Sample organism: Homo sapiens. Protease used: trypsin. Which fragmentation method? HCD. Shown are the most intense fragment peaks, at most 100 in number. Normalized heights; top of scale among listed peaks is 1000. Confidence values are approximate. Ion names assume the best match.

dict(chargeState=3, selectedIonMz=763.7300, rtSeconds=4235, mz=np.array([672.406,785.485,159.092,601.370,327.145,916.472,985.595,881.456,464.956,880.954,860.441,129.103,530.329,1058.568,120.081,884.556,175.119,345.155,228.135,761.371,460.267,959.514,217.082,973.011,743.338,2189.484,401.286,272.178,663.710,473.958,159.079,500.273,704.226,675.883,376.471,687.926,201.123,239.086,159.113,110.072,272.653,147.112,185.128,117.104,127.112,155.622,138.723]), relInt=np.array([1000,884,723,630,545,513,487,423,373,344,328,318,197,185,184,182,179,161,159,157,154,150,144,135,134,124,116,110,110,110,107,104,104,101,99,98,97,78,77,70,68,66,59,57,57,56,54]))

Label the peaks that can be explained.
175.119	y1 +R
460.267	y3 +WV
761.371	y5 +WD
860.441	y6 +V
959.514	y7 +V
1058.568	y8 +V
880.954	y15^2
916.472	y16^2 +A
973.011	y17^2 +L
159.079	b2 +GT
345.155	b3 +W
327.145	b3-18
159.092	W immonium
881.456	y15^2 iso1

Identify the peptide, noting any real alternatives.
  GTWLASGSDDLKVVVWDWVR [99%]